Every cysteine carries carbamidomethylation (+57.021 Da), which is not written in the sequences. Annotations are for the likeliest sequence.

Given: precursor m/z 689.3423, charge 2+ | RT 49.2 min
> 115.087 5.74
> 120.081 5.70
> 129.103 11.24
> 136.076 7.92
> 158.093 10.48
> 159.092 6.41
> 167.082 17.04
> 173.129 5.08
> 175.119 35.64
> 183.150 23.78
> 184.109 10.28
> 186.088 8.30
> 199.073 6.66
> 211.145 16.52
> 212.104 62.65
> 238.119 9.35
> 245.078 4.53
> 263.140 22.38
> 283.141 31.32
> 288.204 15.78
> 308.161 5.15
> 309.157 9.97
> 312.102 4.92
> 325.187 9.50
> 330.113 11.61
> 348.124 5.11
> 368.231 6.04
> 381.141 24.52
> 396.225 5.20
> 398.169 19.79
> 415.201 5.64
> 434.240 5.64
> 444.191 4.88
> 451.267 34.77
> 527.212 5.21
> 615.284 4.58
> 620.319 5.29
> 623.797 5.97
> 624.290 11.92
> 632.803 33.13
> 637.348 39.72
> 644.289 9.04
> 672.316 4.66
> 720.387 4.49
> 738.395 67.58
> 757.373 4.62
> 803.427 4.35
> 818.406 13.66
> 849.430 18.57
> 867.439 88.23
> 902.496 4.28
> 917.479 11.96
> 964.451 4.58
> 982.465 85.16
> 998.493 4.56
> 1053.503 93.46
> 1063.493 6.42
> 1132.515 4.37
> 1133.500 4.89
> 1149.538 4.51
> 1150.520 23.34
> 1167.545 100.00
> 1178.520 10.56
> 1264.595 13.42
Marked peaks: {"y1": 175.119, "y2": 288.204, "y3": 451.267, "y4": 637.348, "y5": 738.395, "y6": 867.439, "y7": 982.465, "y8": 1053.503, "y9": 1167.545, "y10": 1264.595, "y10 2+": 632.803, "b2": 211.145, "b3": 325.187, "b4": 396.225, "y1-NH3": 158.093, "y3-NH3": 434.240, "y4-NH3": 620.319, "y5-H2O": 720.387, "y6-H2O": 849.430, "y7-H2O": 964.451, "y9-H2O": 1149.538, "y9-NH3": 1150.520, "y10-H2O 2+": 623.797, "y10-NH3 2+": 624.290, "b3-NH3": 308.161, "a2": 183.150, "a4": 368.231, "int PN-CO": 184.109, "int NA": 186.088, "int PN": 212.104, "int DE": 245.078, "int PNA": 283.141, "int PNAD": 398.169, "int PNADE": 527.212, "imm. Y": 136.076, "imm. W": 159.092}
Peptide call: LPNADETWYLR
Conf.: firm, 99%
Formula: C63H92N16O19; Monoisotopic mass: 1376.6725 Da; Precursor mass error: -1.8 ppm; Explained intensity: 80%; Cleavages seen: 10 of 10

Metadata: Organism of origin: Homo sapiens. Note that fragmentation was by HCD.